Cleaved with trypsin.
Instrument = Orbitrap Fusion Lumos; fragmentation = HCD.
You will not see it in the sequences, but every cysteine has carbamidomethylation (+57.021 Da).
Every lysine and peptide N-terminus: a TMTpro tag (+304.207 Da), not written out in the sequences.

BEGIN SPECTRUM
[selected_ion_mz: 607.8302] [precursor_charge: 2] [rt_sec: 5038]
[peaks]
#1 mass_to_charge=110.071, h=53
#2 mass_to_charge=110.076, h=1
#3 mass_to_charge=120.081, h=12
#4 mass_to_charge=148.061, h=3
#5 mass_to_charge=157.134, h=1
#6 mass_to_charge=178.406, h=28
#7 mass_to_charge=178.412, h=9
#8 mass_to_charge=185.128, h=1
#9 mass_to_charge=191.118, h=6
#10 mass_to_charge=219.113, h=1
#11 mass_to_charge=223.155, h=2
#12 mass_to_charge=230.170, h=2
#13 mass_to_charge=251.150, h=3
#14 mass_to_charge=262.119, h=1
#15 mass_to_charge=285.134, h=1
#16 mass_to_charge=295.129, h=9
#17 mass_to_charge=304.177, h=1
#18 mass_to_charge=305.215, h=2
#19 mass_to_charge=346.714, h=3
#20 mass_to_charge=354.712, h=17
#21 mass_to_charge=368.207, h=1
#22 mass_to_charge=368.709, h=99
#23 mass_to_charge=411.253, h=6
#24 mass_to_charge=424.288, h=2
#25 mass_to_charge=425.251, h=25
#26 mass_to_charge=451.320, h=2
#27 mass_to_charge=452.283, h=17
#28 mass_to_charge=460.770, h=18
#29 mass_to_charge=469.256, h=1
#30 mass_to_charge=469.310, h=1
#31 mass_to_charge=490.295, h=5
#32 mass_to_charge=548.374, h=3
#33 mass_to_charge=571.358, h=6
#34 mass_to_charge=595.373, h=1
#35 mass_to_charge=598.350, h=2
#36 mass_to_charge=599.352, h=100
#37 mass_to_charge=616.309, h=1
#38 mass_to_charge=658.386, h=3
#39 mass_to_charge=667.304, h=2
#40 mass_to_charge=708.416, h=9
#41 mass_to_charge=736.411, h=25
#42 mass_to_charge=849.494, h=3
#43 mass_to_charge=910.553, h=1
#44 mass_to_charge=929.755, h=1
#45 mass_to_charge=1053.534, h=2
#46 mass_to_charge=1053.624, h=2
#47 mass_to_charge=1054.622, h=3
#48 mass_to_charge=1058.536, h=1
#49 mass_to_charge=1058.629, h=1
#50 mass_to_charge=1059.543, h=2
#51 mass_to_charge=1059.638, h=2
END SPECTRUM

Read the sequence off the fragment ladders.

Neutral precursor mass: 1213.646 Da, from m/z 607.8302 at charge 2+.

Start at 19.018 (water plus a proton) and follow the y series from the C-terminus:
y1 148.061: +129.043 = E
y2 295.129: +147.068 = F
y 616.309: +321.180 = an unread stretch
The gap from the last y ion to the whole peptide (MH+) is 598.34, which corresponds to a mass that would fit F + F, after taking off the terminal +304.21

b ions read from the N-terminal end; the starting point is a proton (1.007):
b1 452.283: +451.276 = F with the terminal +304.21
b2 599.352: +147.069 = F
b3 736.411: +137.059 = H
b4 849.494: +113.083 = L/I
What remains between the final b ion and the whole peptide (MH+, less water)? 347.15 = an unread stretch

Joining the ladders at b 849.494 and y 295.129: 71.04 = A

Peptide match FFHLAFE; calc. mass 1213.646 Da. The masses do not tell L from I, so that choice is not read from the ladders.

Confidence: very strong, 98%
Fragment matches: b2 (599.352); imm(H) (110.071); b4 2+ (425.251); b3 (736.411); b5 2+ (460.770); b1 (452.283); imm(F) (120.081); a3 (708.416); y2 (295.129); a2 (571.358); int(AF-CO) (191.118); b4 (849.494); int(HL) (251.150); y1 (148.061); a1 (424.288); cleaved tag (305.215); int(HL-CO) (223.155); int(AF) (219.113); y5 (616.309); int(LA-CO) (157.134); int(FH) (285.134); int(FHLA) (469.256); int(LA) (185.128)